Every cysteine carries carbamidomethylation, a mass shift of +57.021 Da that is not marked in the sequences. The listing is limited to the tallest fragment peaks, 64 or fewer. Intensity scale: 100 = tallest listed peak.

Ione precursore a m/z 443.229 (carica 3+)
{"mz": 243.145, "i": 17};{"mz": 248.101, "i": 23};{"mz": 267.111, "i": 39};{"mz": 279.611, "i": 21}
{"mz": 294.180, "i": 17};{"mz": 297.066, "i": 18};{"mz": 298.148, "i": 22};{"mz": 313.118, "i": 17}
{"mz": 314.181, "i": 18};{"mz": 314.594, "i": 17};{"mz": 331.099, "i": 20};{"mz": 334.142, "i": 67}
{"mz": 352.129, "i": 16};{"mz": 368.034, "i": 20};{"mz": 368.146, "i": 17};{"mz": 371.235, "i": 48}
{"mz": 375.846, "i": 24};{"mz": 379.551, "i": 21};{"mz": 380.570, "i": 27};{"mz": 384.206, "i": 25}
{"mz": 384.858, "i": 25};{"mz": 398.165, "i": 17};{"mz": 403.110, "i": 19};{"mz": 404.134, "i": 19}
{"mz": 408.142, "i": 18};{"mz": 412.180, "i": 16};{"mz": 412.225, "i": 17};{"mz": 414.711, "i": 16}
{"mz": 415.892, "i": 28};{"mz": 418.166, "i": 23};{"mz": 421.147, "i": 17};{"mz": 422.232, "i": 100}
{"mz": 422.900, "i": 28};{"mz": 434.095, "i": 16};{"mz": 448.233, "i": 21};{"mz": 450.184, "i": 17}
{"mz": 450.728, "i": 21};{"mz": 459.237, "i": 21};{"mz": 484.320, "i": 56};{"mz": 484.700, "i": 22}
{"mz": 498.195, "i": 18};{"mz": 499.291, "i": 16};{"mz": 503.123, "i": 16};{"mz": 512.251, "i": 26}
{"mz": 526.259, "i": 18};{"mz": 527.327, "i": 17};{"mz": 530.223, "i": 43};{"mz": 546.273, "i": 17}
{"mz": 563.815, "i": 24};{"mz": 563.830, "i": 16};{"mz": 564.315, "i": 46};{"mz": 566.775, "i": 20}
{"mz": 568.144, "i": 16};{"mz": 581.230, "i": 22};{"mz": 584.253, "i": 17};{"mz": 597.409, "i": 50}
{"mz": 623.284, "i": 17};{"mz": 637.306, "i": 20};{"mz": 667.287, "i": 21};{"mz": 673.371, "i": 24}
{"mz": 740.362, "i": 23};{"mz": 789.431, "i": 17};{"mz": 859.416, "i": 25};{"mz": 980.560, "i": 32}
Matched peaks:
m/z 267.11: b2
m/z 667.29: b5
m/z 334.14: b5(2+)
m/z 597.41: y5-CH4SO
Assignment: HEREDLLLM[Oxidation]R
Estimated confidence: low, 60%
Measured neutral mass: 1326.665 Da

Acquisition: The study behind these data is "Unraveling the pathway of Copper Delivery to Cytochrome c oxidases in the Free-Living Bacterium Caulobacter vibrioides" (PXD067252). Source organism: Caulobacter vibrioides NA1000. The study examines how Caulobacter vibrioides delivers copper to its aa3-type and cbb3-type cytochrome c oxidases, including the roles of the FixI ATPase, the PccA chaperone, CtaG and the outer membrane receptor TccA. Label-free proteomics compared whole-cell proteomes of wild type and Cu-trafficking or oxidase mutants, and of cells grown aerobically or microaerobically in PYE medium. Sample details: strain: NA1000; material: whole cells. Peptides were generated by digestion with trypsin. Instrument of acquisition: timsTOF Pro.